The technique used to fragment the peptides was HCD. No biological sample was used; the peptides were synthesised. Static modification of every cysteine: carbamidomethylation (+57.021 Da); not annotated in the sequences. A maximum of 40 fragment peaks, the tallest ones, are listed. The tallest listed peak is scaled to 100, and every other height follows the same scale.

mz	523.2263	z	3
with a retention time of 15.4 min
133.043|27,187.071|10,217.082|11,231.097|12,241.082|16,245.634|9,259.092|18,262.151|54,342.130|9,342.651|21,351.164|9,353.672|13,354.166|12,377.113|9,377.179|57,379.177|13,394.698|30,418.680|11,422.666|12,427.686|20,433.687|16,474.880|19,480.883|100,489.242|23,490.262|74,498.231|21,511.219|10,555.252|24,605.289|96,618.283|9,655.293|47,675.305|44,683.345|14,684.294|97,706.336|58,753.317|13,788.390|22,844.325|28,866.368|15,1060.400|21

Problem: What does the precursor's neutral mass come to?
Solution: 1566.657 Da, obtained as 3 × (m/z − 1.00728).

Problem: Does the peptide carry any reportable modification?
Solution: No modifications to list.

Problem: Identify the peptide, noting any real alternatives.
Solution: EETRGECTDLDSR
Certainty: 0.99

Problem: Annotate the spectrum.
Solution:
y2	262.151
y3	377.179
y4	490.262
y4++	245.634
y5	605.289
y6	706.336
y6++	353.672
y7	866.368
y7++	433.687
y11++	655.293
b2	259.092
b2-H2O	241.082
b3-H2O	342.130
b4-H2O	498.231
b5-H2O	555.252
b6-H2O	684.294
b6-H2O++	342.651
b7-H2O	844.325
b7-H2O++	422.666
b9-H2O	1060.400
a2	231.097
internal-GE	187.071
internal-TD	217.082
internal-CTD	377.113
immonium C(cam)	133.043

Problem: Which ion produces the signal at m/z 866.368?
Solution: m/z 866.368 is y7: the last 7 residues (CTDLDSR), charge 1+.